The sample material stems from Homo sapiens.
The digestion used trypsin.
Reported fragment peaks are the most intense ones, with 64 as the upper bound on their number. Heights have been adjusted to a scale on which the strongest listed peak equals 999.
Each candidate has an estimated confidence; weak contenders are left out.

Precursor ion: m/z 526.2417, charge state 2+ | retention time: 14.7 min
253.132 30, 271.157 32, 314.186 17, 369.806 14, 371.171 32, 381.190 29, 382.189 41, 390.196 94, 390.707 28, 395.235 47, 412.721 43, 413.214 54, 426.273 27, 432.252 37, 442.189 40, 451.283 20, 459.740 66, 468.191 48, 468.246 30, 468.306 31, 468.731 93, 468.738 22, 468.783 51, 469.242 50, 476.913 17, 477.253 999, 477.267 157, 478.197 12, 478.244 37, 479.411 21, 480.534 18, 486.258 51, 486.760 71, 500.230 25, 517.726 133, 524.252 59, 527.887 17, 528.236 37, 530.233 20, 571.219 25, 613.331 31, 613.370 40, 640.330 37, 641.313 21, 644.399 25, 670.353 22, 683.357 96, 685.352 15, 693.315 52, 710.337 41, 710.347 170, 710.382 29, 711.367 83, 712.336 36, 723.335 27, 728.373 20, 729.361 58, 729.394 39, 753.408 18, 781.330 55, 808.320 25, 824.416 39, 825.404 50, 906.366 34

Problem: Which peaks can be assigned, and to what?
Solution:
mz,ion
524.252,y4
781.330,y6
528.236,b4
641.313,b5
808.320,b6
426.273,y4-H3PO4
683.357,y6-H3PO4
710.337,b6-H3PO4
477.253,precursor-H3PO4++
517.726,precursor-NH3++

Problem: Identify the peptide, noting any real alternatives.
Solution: NRPC[Carbamidomethyl]LS[Phospho]PK
Confidence in the match: 99%